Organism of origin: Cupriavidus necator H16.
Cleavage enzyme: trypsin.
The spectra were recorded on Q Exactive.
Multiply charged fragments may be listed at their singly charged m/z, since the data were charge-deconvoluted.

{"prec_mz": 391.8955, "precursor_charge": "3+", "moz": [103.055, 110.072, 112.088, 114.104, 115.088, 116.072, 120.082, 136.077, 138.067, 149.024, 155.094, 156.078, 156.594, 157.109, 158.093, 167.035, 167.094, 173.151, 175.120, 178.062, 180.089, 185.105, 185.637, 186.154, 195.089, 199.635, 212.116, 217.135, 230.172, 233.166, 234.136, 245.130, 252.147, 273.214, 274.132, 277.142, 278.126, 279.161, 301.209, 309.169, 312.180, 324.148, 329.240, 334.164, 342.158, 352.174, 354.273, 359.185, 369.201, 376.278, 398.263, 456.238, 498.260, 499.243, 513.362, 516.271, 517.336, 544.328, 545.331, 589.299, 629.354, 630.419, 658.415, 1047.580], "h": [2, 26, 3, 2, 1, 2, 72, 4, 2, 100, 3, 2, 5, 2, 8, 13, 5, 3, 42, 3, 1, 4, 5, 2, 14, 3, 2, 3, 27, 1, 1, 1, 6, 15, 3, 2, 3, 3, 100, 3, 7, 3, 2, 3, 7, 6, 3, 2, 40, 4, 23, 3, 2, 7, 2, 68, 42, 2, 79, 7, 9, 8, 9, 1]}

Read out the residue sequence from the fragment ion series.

Precursor (3+) at m/z 391.8955: neutral mass 1172.665 Da.

The y ions, taken from the C-terminus, build up from water plus a proton (19.018):
y1 175.120: +156.102 = R
y2 312.180: +137.060 = H
y3 369.201: +57.021 = G
y4 516.271: +147.070 = F
y5 629.354: +113.083 = L/I
From: last y ion; to: whole peptide (MH+); difference: 544.32 = unidentified residues

Reading the b ions from the N-terminus, with a proton (1.007) as the start:
b1 301.209: +300.202 = A with the terminal +229.16
b2 398.263: +97.054 = P
b3 545.331: +147.068 = F
b4 658.415: +113.084 = L/I

The peptide (+229.16)-APFIFGHR is the match, with a theoretical mass of 1172.666 Da. These steps cannot tell L from I.

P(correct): 0.99
Identified fragments:
175.120 y1
312.180 y2
156.594 y2(2+)
369.201 y3
185.105 y3(2+)
516.271 y4
629.354 y5
301.209 b1
398.263 b2
545.331 b3
658.415 b4
157.109 y1-18
158.093 y1-17
352.174 y3-17
498.260 y4-18
499.243 y4-17
273.214 a1
517.336 a3
630.419 a4
167.094 internal GH-28
195.089 internal GH
217.135 internal PF-28
245.130 internal PF
342.158 internal FGH
110.072 H immonium
112.088 R-17 immonium
120.082 F immonium
230.172 whole tag